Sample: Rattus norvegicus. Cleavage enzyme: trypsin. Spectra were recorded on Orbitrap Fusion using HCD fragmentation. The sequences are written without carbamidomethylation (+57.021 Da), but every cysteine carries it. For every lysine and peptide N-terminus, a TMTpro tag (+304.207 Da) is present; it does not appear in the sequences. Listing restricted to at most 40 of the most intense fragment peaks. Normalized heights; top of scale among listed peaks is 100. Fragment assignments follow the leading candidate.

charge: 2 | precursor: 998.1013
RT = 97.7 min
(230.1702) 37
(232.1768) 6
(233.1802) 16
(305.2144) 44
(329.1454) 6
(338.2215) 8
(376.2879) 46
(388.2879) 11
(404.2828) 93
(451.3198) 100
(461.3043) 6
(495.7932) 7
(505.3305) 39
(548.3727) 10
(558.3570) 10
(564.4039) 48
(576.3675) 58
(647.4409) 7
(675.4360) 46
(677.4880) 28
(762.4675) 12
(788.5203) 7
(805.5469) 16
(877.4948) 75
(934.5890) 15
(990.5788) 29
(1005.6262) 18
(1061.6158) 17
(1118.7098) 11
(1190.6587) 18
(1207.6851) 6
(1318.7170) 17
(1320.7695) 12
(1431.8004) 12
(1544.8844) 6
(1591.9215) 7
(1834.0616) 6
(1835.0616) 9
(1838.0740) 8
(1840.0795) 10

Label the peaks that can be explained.
451.3198 y1 +K
564.4039 y2 +L
677.4880 y3 +L
805.5469 y4 +Q
934.5890 y5 +E
1005.6262 y6 +A
1118.7098 y7 +I
1320.7695 y9 +SD
1591.9215 y12 +TAV
404.2828 b1 +V
505.3305 b2 +T
576.3675 b3 +A
675.4360 b4 +V
762.4675 b5 +S
877.4948 b6 +D
990.5788 b7 +I
1061.6158 b8 +A
1190.6587 b9 +E
1318.7170 b10 +Q
1431.8004 b11 +L
1544.8844 b12 +L
788.5203 y4-NH3
558.3570 b3-H2O
376.2879 a1
548.3727 a3
647.4409 a4
329.1454 int AEQ
305.2144 whole tag

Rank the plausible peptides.
VTAVSDIAEQLLK
Est. probability: 99%

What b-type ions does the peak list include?
b1, b2, b3, b4, b5, b6, b7, b8, b9, b10, b11 and b12.

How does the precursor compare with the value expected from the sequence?
Error -1.4 ppm vs. calculated m/z 998.1027.